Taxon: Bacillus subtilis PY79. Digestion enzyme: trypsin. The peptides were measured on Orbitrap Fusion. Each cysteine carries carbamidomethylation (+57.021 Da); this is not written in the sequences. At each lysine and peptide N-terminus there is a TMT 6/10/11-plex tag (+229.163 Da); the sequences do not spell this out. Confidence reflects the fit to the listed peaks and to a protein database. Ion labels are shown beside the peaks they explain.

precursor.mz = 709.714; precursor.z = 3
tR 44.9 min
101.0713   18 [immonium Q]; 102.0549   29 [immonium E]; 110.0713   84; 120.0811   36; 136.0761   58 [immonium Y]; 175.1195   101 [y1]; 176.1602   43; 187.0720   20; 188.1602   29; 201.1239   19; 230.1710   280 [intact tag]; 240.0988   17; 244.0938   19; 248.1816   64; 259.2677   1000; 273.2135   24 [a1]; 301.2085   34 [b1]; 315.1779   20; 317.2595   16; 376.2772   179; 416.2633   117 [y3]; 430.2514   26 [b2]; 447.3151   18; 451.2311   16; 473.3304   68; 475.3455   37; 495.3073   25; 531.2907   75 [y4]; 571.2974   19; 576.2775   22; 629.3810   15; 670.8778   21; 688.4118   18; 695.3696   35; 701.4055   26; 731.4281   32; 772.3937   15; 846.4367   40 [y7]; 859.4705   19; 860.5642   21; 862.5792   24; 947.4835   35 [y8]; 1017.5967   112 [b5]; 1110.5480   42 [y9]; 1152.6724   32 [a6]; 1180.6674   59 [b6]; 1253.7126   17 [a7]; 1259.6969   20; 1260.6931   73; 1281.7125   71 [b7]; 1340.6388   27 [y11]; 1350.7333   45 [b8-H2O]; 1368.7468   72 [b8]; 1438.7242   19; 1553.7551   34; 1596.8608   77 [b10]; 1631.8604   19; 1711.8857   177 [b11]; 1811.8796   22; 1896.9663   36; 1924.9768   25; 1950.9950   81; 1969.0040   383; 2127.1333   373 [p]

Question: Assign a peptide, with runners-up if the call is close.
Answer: AEKTEYTSIDDLQR, secure, 99%

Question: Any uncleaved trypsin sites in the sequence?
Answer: The peptide has 1, after K3.

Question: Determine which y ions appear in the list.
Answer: y1, y3, y4, y7, y8, y9 and y11.